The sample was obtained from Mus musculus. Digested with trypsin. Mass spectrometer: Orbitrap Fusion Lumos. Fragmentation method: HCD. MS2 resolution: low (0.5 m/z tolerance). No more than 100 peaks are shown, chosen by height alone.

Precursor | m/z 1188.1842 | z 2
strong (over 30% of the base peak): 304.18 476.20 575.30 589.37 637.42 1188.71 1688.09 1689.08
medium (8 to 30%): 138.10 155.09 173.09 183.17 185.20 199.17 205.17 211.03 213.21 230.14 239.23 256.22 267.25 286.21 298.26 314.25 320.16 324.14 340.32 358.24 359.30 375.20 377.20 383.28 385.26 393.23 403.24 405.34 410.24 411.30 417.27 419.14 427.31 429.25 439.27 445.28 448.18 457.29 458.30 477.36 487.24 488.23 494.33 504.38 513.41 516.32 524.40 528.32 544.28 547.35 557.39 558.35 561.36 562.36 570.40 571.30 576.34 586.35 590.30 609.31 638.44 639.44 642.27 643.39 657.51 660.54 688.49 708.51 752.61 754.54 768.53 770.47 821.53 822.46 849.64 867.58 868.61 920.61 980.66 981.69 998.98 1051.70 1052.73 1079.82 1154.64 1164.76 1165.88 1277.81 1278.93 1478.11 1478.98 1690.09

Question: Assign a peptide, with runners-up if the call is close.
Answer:
* VIGDFGVPISILIMVLVDSFIK - confident

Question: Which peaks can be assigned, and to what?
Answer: 185.20 [a2], 213.21 [b2], 385.26 [b4], 494.33 [y4], 504.38 [a5], 561.36 [a6], 571.30 [b6-H2O], 589.37 [b6], 590.30 [b6+i], 609.31 [y5], 639.44 [y11^2], 660.54 [a7], 688.49 [b7], 708.51 [y6], 821.53 [y7], 920.61 [y8], 1051.70 [y9], 1052.73 [y9+i], 1164.76 [y10], 1165.88 [y10+i], 1277.81 [y11], 1278.93 [y11+i], 1688.09 [y15], 1689.08 [y15+i]

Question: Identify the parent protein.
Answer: Band 3 anion transport protein (Slc4a1, P04919), residues 622 to 643.

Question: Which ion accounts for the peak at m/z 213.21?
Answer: Identity of m/z 213.21: b2 - the first 2 residues (VI), charge 1+.